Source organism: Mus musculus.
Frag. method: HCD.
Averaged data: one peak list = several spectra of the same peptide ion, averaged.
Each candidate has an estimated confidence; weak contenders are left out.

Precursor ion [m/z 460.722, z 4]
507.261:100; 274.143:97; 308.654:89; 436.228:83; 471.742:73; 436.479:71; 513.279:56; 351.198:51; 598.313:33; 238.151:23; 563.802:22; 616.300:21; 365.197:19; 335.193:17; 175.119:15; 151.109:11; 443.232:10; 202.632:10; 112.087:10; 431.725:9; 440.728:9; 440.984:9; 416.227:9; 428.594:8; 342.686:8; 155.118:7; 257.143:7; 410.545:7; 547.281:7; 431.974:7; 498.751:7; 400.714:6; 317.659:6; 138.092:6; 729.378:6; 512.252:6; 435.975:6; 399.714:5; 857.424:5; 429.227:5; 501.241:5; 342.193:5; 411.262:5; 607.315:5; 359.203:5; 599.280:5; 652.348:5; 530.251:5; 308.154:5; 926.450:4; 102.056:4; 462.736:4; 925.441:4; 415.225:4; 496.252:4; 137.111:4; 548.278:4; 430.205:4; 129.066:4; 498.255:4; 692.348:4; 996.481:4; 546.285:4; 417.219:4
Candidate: (itraq4)-RMDS(ph)IAGSERPGPSR (confident, 99%)
Mods: an iTRAQ 4-plex tag on the N-terminus and phosphorylation on S4
Monoisotopic mass: 1838.8580 Da
Intensity explained: 79%
Organism: Mus musculus
Order taken from the database: M2-D3, P13-S14
Marked peaks:
102.056 imm. E
112.087 imm. R-NH3
129.066 internal AG
151.109 b1²⁺
175.119 y1
257.143 y5²⁺
274.143 b3²⁺
308.654 b4-H3PO4²⁺
335.193 y6²⁺
359.203 y3
365.197 b5-H3PO4²⁺
399.714 y7²⁺
400.714 b6-H3PO4²⁺
415.225 b2-NH3
416.227 y4
429.227 b7-H3PO4²⁺
430.205 internal GSER
436.228 precursor-H3PO4⁴⁺
436.479 precursor-H3PO4⁴⁺ isotope
443.232 y8²⁺
462.736 y9-H2O²⁺
471.742 y9²⁺
496.252 y5-NH3
498.255 y10-H2O²⁺
498.751 y10-NH3²⁺
507.261 y10²⁺
513.279 y5
530.251 b3-NH3
547.281 b3
548.278 b3 isotope
563.802 y11²⁺
598.313 y12-H3PO4²⁺
616.300 b4-H3PO4
652.348 y6-NH3
692.348 b12-H3PO4²⁺
729.378 b5-H3PO4
996.481 y10-NH3